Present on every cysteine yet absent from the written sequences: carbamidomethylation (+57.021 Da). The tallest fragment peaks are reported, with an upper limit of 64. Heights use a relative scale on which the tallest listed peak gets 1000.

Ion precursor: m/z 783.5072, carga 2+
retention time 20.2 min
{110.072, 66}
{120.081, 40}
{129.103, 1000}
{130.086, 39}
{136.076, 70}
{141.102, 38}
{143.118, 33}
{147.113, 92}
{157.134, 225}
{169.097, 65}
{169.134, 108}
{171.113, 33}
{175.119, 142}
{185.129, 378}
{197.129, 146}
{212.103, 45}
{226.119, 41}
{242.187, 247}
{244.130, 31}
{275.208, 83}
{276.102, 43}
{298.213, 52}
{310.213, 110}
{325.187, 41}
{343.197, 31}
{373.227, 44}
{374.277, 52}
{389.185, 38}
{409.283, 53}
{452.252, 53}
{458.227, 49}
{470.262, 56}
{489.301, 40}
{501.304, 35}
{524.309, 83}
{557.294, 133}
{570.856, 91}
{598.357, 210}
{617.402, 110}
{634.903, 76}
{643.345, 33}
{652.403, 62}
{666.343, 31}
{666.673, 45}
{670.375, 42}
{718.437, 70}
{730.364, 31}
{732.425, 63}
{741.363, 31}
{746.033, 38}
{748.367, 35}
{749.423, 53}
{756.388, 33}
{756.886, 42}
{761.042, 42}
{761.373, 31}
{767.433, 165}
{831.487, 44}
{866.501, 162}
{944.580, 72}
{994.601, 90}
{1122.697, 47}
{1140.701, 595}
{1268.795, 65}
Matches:
1) AIIKPVIVDKDVKK: 99%
Modified residues: none
Chemical formula: C73H132N18O19
Error: +5.3 ppm
Intensity explained: 56%
Bonds covered: 11 of 13
Neutral mass: 1565.000 Da
Order not shown by the fragments: A1-I2, P5-V6
Fragment annotation:
| m/z | ion |
|---|---|
| 147.113 | y1 |
| 275.208 | y2 |
| 374.277 | y3 |
| 489.301 | y4 |
| 617.402 | y5 |
| 732.425 | y6 |
| 831.487 | y7 |
| 944.580 | y8 |
| 1140.701 | y10 |
| 570.856 | y10++ |
| 1268.795 | y11 |
| 634.903 | y11++ |
| 185.129 | b2 |
| 298.213 | b3 |
| 129.103 | y1-H2O |
| 130.086 | y1-NH3 |
| 1122.697 | y10-H2O |
| 409.283 | b4-NH3 |
| 157.134 | a2 |
| 310.213 | internal PVI |
| 343.197 | internal VDK |
| 458.227 | internal VDKD |
| 524.309 | internal PVIVD |
| 652.403 | internal PVIVDK |

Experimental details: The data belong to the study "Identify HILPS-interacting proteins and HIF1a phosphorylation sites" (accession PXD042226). The sample derives from Homo sapiens. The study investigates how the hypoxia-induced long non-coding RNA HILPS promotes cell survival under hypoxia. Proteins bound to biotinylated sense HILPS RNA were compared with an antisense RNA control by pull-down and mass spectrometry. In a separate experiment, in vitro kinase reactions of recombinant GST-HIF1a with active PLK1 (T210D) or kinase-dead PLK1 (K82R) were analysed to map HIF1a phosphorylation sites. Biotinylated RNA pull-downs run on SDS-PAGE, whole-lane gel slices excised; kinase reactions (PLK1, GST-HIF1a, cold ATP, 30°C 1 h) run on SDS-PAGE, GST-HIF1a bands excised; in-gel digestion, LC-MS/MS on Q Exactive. Sample details: material: in vitro kinase reaction (recombinant GST-HIF1a); treatment: kinase: PLK1 T210D (active). Enzymatic digestion was performed using trypsin. Measured on Q Exactive (HCD).